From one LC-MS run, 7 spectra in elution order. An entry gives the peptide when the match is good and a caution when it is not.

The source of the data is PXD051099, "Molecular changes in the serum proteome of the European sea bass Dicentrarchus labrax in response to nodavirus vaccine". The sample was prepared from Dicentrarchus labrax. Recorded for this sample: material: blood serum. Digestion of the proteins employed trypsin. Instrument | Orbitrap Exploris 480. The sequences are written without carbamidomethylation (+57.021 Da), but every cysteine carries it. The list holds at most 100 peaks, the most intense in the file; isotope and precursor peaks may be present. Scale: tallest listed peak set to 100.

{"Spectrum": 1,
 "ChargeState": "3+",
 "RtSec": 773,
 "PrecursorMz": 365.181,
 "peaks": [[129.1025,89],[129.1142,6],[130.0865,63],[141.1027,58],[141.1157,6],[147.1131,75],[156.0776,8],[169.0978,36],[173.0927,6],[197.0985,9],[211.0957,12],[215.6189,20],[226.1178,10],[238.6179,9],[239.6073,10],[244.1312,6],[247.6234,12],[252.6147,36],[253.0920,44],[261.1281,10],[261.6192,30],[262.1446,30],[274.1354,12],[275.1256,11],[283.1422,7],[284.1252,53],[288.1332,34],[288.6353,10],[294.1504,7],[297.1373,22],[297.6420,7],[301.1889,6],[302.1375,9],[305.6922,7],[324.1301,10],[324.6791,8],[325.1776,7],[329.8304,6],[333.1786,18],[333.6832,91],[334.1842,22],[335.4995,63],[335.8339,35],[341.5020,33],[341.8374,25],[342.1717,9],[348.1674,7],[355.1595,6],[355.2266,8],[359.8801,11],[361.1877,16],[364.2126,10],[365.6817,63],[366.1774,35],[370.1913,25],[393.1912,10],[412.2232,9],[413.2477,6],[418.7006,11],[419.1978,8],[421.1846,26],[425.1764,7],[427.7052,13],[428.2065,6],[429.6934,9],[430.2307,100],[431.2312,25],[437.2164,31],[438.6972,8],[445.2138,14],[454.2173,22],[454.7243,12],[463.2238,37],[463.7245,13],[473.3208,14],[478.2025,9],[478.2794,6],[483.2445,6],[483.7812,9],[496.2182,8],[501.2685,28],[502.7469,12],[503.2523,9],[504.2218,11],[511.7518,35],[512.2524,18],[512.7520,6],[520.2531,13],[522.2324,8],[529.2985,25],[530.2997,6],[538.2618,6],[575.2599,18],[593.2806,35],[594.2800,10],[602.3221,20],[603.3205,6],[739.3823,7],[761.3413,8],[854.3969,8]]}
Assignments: none
Top candidate: unassigned
Neutral mass: 1092.521 Da

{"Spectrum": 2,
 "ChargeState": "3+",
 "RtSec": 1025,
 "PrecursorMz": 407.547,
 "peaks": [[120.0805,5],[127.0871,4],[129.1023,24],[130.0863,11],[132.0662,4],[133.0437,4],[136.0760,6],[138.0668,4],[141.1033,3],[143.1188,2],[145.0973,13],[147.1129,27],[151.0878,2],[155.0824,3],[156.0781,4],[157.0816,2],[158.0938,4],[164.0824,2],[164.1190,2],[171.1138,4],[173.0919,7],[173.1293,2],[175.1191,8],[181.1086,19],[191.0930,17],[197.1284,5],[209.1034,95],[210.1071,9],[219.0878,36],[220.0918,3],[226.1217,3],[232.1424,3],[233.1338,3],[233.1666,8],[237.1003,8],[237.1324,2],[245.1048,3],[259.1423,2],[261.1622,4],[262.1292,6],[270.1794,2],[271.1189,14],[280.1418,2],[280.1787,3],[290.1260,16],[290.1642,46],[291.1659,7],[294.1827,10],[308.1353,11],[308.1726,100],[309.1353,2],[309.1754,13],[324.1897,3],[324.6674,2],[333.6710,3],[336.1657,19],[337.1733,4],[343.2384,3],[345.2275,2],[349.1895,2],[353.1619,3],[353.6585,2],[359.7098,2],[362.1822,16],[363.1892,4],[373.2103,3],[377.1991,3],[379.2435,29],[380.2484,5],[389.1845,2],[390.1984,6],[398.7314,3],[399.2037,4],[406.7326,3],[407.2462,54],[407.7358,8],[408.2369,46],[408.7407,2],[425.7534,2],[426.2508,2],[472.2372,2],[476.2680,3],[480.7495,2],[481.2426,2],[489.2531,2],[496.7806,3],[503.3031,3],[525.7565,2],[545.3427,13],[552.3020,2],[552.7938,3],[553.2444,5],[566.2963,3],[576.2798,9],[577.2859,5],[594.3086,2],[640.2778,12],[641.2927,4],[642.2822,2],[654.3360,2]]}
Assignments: none
Top candidate: unknown
Neutral mass: 1219.619 Da

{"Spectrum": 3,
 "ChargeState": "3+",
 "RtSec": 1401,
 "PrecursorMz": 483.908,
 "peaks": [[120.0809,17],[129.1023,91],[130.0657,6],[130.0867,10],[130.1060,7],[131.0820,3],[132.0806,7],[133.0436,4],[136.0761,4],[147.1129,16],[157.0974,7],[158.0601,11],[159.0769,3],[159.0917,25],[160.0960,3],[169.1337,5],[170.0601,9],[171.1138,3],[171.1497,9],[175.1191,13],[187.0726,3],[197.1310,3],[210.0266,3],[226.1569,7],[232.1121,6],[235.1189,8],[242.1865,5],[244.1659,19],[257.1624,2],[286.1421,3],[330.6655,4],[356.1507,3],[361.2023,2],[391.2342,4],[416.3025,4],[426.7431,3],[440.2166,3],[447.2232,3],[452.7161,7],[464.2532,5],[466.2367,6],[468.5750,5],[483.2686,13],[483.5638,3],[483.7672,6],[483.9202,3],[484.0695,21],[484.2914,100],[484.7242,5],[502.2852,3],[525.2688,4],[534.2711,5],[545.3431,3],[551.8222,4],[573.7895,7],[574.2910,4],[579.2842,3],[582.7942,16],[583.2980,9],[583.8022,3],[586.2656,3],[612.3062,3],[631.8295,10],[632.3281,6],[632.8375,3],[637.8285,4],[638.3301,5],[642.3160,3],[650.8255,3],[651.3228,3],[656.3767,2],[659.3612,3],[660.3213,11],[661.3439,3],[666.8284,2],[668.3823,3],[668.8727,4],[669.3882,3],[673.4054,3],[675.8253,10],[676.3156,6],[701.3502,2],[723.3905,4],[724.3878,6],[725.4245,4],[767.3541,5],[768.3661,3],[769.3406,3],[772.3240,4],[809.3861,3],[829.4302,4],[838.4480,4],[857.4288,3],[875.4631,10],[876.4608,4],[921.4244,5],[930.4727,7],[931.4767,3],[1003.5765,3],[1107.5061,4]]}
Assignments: none
Top candidate: no confident match
Neutral mass: 1448.702 Da

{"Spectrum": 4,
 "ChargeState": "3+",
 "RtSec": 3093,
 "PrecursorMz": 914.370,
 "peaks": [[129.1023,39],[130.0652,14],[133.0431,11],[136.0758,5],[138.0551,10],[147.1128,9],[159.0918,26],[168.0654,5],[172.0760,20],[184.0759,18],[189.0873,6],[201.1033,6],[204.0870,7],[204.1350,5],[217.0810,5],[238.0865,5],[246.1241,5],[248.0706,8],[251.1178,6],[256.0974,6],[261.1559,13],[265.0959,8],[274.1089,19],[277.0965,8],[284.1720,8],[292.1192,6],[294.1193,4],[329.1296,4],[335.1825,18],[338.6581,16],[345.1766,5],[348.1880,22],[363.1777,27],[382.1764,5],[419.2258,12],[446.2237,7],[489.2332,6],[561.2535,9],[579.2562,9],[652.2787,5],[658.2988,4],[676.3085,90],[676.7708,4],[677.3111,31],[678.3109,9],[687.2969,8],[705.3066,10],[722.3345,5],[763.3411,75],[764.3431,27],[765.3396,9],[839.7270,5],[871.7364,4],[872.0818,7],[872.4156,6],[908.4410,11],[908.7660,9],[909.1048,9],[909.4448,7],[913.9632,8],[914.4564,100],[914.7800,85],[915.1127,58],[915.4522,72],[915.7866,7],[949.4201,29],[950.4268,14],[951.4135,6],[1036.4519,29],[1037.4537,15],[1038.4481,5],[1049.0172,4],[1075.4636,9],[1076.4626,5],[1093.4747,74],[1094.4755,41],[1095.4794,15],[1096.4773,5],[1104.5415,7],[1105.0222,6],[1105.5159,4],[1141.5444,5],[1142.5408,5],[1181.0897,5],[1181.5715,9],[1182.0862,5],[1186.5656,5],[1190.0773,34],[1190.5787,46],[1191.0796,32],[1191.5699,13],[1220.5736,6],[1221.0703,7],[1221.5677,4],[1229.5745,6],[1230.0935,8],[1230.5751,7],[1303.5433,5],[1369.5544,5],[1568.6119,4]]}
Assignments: none
Top candidate: unknown
Neutral mass: 2740.088 Da

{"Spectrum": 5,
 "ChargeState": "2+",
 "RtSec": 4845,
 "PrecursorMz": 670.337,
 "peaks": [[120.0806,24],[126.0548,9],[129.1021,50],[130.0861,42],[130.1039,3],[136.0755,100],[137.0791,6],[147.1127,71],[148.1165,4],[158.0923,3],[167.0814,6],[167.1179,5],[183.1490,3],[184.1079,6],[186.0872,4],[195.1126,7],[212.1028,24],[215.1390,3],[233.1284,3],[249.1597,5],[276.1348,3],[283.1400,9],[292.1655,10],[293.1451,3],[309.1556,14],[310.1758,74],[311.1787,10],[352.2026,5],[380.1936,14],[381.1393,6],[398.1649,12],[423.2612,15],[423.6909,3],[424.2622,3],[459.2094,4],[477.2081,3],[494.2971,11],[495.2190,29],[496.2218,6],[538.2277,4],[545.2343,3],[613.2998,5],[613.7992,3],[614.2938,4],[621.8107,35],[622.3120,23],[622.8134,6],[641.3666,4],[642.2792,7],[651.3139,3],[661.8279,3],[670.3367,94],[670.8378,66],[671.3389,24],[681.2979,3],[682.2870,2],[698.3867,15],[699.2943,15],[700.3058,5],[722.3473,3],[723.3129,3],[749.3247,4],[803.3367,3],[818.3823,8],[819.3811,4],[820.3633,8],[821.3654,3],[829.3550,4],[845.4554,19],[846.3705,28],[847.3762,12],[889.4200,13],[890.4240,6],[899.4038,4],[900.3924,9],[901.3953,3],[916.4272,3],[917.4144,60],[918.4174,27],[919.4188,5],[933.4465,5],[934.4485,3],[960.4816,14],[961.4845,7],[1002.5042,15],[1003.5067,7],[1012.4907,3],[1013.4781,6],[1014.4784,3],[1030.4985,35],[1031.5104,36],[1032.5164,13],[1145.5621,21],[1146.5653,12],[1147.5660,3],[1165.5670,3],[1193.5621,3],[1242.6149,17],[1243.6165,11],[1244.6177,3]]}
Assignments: none
Top candidate: unidentified
Neutral mass: 1338.659 Da

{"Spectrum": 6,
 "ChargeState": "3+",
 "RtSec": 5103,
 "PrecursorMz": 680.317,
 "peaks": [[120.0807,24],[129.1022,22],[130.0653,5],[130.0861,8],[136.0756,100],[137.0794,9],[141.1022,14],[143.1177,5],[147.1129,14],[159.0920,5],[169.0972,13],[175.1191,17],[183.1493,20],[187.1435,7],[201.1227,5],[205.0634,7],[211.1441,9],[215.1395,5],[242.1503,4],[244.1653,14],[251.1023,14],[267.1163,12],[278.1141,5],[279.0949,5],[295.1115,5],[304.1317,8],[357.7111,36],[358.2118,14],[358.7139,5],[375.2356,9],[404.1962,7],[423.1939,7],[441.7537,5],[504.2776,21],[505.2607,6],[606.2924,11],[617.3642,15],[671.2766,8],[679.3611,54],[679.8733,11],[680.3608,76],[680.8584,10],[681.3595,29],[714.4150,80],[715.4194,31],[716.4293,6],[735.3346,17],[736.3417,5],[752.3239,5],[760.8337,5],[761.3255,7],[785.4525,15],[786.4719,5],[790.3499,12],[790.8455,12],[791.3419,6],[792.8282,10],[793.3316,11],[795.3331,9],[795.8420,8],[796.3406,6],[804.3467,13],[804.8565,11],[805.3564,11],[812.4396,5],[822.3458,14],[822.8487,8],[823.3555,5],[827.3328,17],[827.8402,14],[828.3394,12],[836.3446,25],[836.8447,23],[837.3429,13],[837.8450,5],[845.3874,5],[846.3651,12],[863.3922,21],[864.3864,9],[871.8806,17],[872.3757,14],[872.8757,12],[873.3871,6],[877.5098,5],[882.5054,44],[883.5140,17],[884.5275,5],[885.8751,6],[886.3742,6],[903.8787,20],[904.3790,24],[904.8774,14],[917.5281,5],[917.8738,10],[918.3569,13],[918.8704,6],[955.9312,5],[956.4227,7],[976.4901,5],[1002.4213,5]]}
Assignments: none
Top candidate: none found
Neutral mass: 2037.929 Da

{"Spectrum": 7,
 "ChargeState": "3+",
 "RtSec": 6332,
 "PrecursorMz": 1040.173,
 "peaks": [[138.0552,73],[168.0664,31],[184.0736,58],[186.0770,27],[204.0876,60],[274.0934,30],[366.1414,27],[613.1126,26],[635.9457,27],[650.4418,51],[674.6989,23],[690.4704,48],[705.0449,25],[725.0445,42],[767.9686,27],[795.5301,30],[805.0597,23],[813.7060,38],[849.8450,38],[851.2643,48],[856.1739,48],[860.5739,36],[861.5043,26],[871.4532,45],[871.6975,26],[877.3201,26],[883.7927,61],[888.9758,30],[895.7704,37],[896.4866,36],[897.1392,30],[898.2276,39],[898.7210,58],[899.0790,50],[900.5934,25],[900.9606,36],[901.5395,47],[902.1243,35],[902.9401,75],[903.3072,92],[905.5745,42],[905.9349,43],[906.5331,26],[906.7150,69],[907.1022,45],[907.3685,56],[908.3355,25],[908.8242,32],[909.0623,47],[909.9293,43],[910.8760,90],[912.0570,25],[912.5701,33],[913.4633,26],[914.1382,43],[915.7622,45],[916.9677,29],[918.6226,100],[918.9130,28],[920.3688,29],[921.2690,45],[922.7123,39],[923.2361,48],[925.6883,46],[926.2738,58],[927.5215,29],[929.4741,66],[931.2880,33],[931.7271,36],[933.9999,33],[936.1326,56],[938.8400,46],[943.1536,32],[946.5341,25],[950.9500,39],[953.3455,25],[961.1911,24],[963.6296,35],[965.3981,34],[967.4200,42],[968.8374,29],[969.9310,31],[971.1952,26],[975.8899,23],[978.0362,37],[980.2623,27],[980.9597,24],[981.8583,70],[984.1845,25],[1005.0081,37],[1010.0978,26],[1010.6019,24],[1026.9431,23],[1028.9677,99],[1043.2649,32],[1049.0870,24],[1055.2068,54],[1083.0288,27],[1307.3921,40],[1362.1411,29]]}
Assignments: none
Top candidate: not identified
Neutral mass: 3117.497 Da